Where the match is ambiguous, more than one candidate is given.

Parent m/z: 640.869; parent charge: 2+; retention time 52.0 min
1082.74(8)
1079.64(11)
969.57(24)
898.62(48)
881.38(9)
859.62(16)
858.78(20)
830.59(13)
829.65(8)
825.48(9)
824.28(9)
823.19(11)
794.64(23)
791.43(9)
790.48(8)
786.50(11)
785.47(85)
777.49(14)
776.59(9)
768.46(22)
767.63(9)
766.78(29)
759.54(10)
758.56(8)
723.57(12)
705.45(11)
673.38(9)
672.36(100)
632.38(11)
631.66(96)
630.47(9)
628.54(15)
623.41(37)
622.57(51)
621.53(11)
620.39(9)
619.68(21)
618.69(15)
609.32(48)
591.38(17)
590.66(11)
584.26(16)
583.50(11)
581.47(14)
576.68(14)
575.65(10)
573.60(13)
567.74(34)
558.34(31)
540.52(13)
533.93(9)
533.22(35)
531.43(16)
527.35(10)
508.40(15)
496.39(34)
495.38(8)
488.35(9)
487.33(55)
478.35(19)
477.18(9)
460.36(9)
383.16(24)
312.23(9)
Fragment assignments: 312.23 = b3; 383.16 = b4; 478.35 = b5-18; 487.33 = y5; 488.35 = y5 M+1; 496.39 = b5; 558.34 = y6; 581.47 = a6 or y12-18(2+); 591.38 = b6-18; 609.32 = b6; 631.66 = precursor-18(2+); 672.36 = y7; 673.38 = y7 M+1; 705.45 = b7-18; 723.57 = b7; 768.46 = y8-17; 776.59 = b8-18; 777.49 = b8-17; 785.47 = y8; 786.50 = y8 M+1; 794.64 = b8; 898.62 = y9; 969.57 = y10; 1082.74 = y11
Plausible peptides:
  TPLALINAPASGR (confidence 99%)
Chemical formula: C56H97N17O17 | Share of listed intensity explained: 55% | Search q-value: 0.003 | Neutral mass: 1279.723 Da | Stretches of unproven order: T1-P2, P9-R13

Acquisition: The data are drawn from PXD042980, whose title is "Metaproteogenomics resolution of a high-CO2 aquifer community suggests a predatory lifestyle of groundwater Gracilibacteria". Metaproteogenomics of a high-CO2 cold-water geyser groundwater community enriched in Gracilibacteria, sampled over a 12-day time series. Groundwater was sequentially filtered onto 0.2-µm and 0.1-µm filters; metaproteomes were measured for a time series of 0.2-µm filters, pooled size fractions and a bulk 0.1-µm filter to infer Gracilibacteria lifestyle from expressed proteins. The sample was digested using trypsin. Spectra from LTQ Orbitrap Elite, fragmentation method CID. Low-resolution MS/MS; allow 0.5 m/z on fragment masses.